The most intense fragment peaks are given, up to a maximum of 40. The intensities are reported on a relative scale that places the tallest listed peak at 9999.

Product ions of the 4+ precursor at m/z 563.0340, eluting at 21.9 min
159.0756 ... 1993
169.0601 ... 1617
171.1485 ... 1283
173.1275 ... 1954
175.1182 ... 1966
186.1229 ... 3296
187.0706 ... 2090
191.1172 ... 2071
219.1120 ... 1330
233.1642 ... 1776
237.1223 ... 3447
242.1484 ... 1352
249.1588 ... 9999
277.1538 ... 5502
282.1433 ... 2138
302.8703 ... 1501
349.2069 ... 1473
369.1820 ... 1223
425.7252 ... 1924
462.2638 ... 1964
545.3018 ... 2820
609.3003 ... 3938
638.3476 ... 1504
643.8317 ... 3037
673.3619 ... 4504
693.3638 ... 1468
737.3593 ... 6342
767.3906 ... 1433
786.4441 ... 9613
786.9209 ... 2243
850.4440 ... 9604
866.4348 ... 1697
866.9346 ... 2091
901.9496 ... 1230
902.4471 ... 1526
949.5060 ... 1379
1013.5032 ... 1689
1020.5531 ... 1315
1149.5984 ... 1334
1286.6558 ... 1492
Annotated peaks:
  349.2069 y3
  850.4440 y7
  425.7252 y7^2+
  1020.5531 y9
  1149.5984 y10
  1286.6558 y11
  643.8317 y11^2+
  693.3638 y12^2+
  866.4348 y15^2+
  901.9496 y16^2+
  187.0706 b2
  169.0601 b2-H2O
  282.1433 b3-H2O
  159.0756 a2
  866.9346 y15^2+ M+1
  902.4471 y16^2+ M+1
Proposed peptide: [Acetyl]-GSLFAC[Carbamidomethyl]SVVHEGLHNHLTTK (prob. 30%)
Precursor neutral mass: 2248.107 Da

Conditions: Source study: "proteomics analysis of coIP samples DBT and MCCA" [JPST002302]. Source species: Mus musculus. Sample details: genotype: wild type; treatment: anti-MCCA antibody pull-down. Proteins were cut into peptides with trypsin. Precursors were fragmented using HCD; instrument: Q Exactive.